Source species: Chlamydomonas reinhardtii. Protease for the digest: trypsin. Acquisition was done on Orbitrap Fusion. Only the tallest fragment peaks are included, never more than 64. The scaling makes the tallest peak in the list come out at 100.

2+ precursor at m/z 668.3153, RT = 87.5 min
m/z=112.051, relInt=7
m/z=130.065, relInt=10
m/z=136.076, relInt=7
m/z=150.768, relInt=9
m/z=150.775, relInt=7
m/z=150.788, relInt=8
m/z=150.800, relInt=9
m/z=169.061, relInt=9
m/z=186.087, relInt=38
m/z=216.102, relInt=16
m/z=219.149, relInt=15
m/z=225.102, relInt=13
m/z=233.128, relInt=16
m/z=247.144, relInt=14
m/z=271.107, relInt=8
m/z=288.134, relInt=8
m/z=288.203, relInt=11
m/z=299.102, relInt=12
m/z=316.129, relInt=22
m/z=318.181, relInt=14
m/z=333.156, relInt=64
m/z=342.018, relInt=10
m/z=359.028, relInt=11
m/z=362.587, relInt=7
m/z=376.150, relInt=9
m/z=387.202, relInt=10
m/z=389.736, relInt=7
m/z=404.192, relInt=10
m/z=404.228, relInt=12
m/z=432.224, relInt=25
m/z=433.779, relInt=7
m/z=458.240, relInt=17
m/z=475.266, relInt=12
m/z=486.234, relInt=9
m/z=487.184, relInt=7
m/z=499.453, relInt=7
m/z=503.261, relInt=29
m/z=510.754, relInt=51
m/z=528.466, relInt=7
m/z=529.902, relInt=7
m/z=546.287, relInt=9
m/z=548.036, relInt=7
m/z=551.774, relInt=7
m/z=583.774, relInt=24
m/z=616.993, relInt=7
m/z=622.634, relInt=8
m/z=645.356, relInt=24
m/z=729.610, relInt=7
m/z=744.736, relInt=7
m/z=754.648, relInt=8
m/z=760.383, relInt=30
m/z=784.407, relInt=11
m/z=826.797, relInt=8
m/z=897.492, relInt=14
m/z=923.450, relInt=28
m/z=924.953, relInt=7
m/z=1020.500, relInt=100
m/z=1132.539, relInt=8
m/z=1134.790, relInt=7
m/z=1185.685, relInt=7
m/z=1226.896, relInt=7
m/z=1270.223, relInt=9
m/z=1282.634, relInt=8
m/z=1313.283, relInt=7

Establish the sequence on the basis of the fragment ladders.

The precursor at m/z 668.3153, charge 2+, has a neutral mass of 1334.616 Da.

y fragments, read from the C-terminus, starting with one water and one proton (19.018):
y2 288.203: +269.185 = possibly L/I + R
y4 546.287: +258.084 = tentatively E + E
y5 645.356: +99.069 = V
y6 760.383: +115.027 = D
y7 923.450: +163.067 = Y
y8 1020.500: +97.050 = P
Delta mass, final y ion to intact peptide (MH+): 315.12 = possibly E + W

These steps get as far as <315.12>PYDV<258.084><269.185>, leaving the gaps open.

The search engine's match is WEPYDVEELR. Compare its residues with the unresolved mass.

- WE: calculated 315.122, observed 315.12
- EE: calculated 258.085, observed 258.084
- LR: calculated 269.185, observed 269.185
Calculated mass 1334.614 Da; observed 1334.616 Da.

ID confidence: 99%
Assignments: {"136.076": "imm. Y", "288.134": "a2+", "288.203": "y2+", "316.129": "b2+", "376.150": "int(PYD)", "510.754": "y8++", "546.287": "y4+", "645.356": "y5+", "760.383": "y6+", "923.450": "y7+", "1020.500": "y8+"}